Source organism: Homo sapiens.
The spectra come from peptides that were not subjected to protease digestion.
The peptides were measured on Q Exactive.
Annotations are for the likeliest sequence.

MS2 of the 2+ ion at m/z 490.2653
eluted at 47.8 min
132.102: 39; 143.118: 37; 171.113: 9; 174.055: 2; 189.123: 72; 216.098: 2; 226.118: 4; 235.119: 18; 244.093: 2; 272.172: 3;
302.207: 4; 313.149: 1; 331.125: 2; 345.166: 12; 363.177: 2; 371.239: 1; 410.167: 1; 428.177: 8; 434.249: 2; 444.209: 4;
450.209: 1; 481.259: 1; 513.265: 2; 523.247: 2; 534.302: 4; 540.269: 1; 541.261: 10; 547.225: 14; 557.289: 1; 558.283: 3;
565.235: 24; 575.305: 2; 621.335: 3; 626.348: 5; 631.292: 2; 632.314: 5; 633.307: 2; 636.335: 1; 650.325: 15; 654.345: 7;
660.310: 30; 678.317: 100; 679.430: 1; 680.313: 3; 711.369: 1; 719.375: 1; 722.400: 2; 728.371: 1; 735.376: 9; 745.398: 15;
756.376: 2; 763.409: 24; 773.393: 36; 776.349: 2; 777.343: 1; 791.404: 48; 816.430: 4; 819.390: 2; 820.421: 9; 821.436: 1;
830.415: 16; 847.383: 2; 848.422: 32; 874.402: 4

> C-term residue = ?
Leucine or isoleucine, symbol L/I.

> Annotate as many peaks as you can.
| m/z | ion |
|---|---|
| 132.102 | y1 |
| 189.123 | y2 |
| 302.207 | y3 |
| 235.119 | b2 |
| 363.177 | b3 |
| 450.209 | b4 |
| 565.235 | b5 |
| 678.317 | b6 |
| 791.404 | b7 |
| 848.422 | b8 |
| 171.113 | y2-18 |
| 345.166 | b3-18 |
| 547.225 | b5-18 |
| 660.310 | b6-18 |
| 773.393 | b7-18 |
| 830.415 | b8-18 |
| 650.325 | a6 |
| 763.409 | a7 |
| 481.259 | precursor-18^2+ |
| 216.098 | internal QS |
| 226.118 | internal PQ |
| 313.149 | internal PQS |
| 331.125 | internal QSD |
| 428.177 | internal PQSD |
| 444.209 | internal QSDL |
| 541.261 | internal PQSDL |
| 654.345 | internal PQSDLL |

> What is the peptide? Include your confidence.
HPQSDLLGL (prob. 99%)

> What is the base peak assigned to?
m/z 678.317 is assigned as b6, that is, the first 6 residues (HPQSDL), charge 1+.

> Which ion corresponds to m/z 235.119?
At m/z 235.119 the ion is b2, which denotes the first 2 residues (HP), charge 1+.

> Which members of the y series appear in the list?
y1, y2 and y3.

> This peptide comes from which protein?
Tumor susceptibility gene 101 protein (TSG101, Q99816), residues 119 to 127.